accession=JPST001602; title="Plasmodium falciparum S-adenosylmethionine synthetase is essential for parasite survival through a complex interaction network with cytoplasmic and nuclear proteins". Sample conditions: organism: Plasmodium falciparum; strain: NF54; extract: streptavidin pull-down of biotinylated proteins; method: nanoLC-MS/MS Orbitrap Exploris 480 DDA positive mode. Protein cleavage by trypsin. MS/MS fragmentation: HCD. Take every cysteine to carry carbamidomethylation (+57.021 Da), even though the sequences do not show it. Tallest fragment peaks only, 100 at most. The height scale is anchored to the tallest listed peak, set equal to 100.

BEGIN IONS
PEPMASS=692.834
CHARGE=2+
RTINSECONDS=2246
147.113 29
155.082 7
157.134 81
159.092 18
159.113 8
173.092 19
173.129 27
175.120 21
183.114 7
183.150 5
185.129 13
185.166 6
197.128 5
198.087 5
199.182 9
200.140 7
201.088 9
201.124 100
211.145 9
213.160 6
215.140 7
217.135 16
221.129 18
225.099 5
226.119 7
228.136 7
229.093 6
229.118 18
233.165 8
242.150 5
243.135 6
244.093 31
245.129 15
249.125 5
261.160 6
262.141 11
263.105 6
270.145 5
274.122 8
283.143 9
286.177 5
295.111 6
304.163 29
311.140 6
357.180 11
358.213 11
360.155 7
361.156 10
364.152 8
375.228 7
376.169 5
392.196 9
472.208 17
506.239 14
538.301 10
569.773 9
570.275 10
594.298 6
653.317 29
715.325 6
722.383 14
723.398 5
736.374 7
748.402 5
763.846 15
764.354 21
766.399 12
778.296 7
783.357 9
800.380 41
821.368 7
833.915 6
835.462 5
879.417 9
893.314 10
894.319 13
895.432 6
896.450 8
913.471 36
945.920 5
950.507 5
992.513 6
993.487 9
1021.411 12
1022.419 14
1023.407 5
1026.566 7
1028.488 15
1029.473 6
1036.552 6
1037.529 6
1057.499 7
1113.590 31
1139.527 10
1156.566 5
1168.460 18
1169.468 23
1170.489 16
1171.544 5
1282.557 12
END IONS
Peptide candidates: {"DIQDIFFNNMK": "high"}
Mods: none | Chemical formula: C62H93N15O19S | Monoisotopic mass: 1383.6493 Da | Observed mass: 1383.653 Da
Annotation: 147.113 is y1, 201.124 is a2, 229.118 is b2, 357.180 is b3, 392.196 is y3, 472.208 is b4, 506.239 is y4, 569.773 is y9-H2O^2+, 570.275 is y9-NH3^2+, 653.317 is y5, 715.325 is b6-NH3, 783.357 is y6-NH3, 800.380 is y6, 879.417 is b7, 896.450 is y7-NH3, 913.471 is y7, 993.487 is b8, 1028.488 is y8, 1139.527 is y9-NH3, 1156.566 is y9